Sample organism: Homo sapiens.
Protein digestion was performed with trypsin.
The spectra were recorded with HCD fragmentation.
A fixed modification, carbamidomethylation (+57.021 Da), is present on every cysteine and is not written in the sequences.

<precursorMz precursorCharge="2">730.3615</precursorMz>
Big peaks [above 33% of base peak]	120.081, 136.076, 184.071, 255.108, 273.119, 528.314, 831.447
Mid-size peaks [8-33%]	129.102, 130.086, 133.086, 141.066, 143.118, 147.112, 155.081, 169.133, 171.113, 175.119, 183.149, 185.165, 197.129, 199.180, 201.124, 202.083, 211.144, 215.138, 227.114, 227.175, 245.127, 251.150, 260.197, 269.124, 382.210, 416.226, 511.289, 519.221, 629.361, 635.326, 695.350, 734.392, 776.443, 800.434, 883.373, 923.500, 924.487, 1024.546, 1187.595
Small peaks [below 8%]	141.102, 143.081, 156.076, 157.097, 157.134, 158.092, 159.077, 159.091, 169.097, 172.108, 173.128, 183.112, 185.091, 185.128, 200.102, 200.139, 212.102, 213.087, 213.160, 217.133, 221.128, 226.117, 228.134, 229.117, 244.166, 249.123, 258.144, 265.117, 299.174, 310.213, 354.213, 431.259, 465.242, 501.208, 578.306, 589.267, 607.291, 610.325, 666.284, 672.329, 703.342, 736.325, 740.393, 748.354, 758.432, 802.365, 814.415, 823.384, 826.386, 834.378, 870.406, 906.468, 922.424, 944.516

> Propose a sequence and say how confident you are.
(+43.01)-GTAYTFFTPGNLK (prob. 99%)

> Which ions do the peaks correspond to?
120.08 -> F immonium, 129.10 -> y1-18, 130.09 -> y1-17, 136.08 -> Y immonium, 147.11 -> y1, 155.08 -> int PG, 184.07 -> b2-18, 200.14 -> int NL-28, 202.08 -> b2, 221.13 -> int TF-28, 228.13 -> int NL, 245.13 -> a3, 249.12 -> int TF, 255.11 -> b3-18, 260.20 -> y2, 265.12 -> int YT, 269.12 -> int PGN, 273.12 -> b3, 382.21 -> int PGNL, 431.26 -> y4, 511.29 -> y5-17, 519.22 -> b5-18, 528.31 -> y5, 629.36 -> y6, 666.28 -> b6-18, 906.47 -> y8-17, 923.50 -> y8, 1024.55 -> y9, 1187.60 -> y10

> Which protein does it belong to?
Probable ATP-dependent RNA helicase DDX17 (DDX17, Q92841), residues 516 to 528.

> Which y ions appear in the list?
y1, y2, y4, y5, y6, y8, y9 and y10.

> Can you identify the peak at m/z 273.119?
m/z 273.119 is b3: the first 3 residues (GTA), charge 1+.